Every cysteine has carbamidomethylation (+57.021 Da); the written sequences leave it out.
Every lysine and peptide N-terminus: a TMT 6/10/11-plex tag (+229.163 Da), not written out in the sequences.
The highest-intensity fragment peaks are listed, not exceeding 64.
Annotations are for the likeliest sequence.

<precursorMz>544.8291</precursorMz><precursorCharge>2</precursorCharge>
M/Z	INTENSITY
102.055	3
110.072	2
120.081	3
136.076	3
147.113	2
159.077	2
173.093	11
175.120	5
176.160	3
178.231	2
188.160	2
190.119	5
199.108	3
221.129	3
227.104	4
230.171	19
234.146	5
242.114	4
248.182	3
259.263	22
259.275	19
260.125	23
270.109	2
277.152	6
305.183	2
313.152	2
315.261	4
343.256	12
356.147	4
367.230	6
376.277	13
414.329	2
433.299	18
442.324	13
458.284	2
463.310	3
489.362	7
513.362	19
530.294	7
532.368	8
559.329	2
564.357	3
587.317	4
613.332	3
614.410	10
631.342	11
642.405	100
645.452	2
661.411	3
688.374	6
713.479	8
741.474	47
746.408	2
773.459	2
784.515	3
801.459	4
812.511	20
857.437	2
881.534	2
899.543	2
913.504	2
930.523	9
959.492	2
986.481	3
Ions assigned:
| m/z | ion |
|---|---|
| 175.120 | y1 |
| 746.408 | y6 |
| 343.256 | b1 |
| 559.329 | b3 |
| 688.374 | b4 |
| 801.459 | b5 |
| 315.261 | a1 |
| 773.459 | a5 |
| 102.055 | immonium E |
| 230.171 | tag ion |
Shortlist:
1. LSEELLR, 0.90
PTMs: only the fixed ones
Formula: C45[13C]4H86N11[15N]O15
Precursor mass error: -0.3 ppm
Bond coverage: 5 of 6
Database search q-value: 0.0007
Protein match: Negative regulator of genetic competence ClpC/MecB (clpC, P37571)
Species: Bacillus subtilis
Observed mass: 1087.644 Da
Residues the ladder does not order: S2-E3

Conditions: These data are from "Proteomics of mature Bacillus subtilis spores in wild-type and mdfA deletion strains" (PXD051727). Species of origin: Bacillus subtilis PY79. Sample conditions: strain: PY79; material: mature spores; extract: high pH reversed-phase peptide fraction; fraction: 3. The protease here was trypsin. Instrument: Orbitrap Fusion.